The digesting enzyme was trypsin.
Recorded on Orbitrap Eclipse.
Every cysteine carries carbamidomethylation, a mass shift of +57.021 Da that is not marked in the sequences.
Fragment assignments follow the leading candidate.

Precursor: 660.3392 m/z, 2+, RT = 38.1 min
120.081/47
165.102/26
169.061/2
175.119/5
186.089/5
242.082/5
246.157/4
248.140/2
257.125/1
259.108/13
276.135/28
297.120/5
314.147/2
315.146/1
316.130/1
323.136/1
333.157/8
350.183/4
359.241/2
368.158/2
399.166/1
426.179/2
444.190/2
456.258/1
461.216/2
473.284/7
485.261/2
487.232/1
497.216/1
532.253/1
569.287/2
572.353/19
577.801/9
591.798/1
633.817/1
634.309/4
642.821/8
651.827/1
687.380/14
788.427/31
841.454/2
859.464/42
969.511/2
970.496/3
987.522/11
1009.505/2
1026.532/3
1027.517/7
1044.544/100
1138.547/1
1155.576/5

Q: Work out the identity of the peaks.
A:
m/z 175.119: y1
m/z 246.157: y2
m/z 359.241: y3
m/z 473.284: y4
m/z 572.353: y5
m/z 687.380: y6
m/z 788.427: y7
m/z 859.464: y8
m/z 987.522: y9
m/z 1044.544: y10
m/z 276.135: b2
m/z 333.157: b3
m/z 461.216: b4
m/z 532.253: b5
m/z 456.258: y4-NH3
m/z 841.454: y8-H2O
m/z 969.511: y9-H2O
m/z 970.496: y9-NH3
m/z 485.261: y9-H2O++
m/z 1026.532: y10-H2O
m/z 1027.517: y10-NH3
m/z 1155.576: y11-NH3
m/z 577.801: y11-H2O++
m/z 259.108: b2-NH3
m/z 315.146: b3-H2O
m/z 316.130: b3-NH3
m/z 444.190: b4-NH3
m/z 248.140: a2
m/z 651.827: precursor-NH3++
m/z 186.089: int QG
m/z 257.125: int GQA
m/z 314.147: int QGQ
m/z 120.081: imm F

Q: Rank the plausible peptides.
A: FQGQATDVNLAR [99%]

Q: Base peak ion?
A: Ion y10 is the peak at m/z 1044.544: the last 10 residues (GQATDVNLAR), charge 1+.